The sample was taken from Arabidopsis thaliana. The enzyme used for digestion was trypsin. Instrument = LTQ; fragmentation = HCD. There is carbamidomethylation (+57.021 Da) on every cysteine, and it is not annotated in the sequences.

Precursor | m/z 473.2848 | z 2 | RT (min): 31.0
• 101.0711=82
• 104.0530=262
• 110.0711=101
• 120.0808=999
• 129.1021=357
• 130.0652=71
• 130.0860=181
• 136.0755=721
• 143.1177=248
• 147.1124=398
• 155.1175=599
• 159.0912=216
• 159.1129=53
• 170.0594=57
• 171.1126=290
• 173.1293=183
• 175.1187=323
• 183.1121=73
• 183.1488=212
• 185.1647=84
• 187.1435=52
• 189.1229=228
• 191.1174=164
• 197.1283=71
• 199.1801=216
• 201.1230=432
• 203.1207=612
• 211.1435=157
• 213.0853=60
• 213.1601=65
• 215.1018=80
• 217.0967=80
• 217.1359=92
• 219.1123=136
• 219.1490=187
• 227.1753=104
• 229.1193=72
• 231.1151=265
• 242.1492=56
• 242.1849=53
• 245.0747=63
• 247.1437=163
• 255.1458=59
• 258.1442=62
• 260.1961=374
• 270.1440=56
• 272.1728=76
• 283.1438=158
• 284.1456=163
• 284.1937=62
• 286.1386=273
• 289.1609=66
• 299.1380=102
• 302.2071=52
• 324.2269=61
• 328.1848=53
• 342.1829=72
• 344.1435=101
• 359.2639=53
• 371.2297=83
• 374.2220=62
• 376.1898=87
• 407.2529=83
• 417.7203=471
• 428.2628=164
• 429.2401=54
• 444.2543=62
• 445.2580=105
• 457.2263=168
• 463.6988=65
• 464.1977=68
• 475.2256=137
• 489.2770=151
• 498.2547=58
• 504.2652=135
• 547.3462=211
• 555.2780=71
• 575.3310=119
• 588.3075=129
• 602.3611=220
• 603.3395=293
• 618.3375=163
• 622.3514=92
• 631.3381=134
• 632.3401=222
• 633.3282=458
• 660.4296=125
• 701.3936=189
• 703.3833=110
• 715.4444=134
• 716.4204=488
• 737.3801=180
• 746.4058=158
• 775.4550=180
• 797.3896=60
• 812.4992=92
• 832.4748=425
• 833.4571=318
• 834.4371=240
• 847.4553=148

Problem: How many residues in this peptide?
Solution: The peptide is 9 residues long.

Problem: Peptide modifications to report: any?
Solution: No modifications to list.

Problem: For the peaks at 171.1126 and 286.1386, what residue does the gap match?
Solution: Peak-to-peak difference 115.0260; matches aspartate (D), residue mass 115.0269.

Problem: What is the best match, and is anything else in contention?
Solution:
1) LGDISTVLK	very high, 99%

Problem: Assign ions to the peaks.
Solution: y1-18 at 129.1021, y1-17 at 130.0860, a2 at 143.1177, y1 at 147.1124, b2 at 171.1126, y2-18 at 242.1849, a3 at 258.1442, y2 at 260.1961, b3 at 286.1386, y3 at 359.2639, y5 at 547.3462, y6 at 660.4296, y7 at 775.4550, y8 at 832.4748